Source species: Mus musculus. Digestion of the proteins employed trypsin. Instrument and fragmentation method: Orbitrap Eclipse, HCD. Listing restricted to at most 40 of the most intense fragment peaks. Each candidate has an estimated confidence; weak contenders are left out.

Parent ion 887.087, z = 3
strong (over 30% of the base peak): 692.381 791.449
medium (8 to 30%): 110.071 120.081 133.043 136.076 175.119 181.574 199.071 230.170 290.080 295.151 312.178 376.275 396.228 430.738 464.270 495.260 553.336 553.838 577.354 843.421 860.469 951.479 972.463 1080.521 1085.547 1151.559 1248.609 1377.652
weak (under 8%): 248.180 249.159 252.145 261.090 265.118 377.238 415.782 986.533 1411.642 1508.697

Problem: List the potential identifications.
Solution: [TMT6plex]-FSLDVC[Carbamidomethyl]EAMEYLEGNNFVHR (99%)

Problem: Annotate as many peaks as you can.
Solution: 110.071 = imm. H, 120.081 = imm. F, 133.043 = imm. C(cam), 136.076 = imm. Y, 175.119 = y1, 230.170 = cleaved tag, 261.090 = ME internal, 290.080 = C[Carbamidomethyl]E internal, 295.151 = y2-NH3, 312.178 = y2, 377.238 = b1, 464.270 = b2, 577.354 = b3, 692.381 = b4, 791.449 = b5, 843.421 = y7, 951.479 = b6, 972.463 = y8, 1080.521 = b7, 1085.547 = y9, 1151.559 = b8, 1248.609 = y10, 1377.652 = y11, 1411.642 = b10, 1508.697 = y12

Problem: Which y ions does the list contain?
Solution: y1, y2, y7, y8, y9, y10, y11 and y12.

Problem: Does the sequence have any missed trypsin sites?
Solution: Zero missed sites.

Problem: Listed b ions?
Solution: b1, b2, b3, b4, b5, b6, b7, b8 and b10.

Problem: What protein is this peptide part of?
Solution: Tyrosine-protein kinase CSK (Csk, P41241), residues 294 to 313.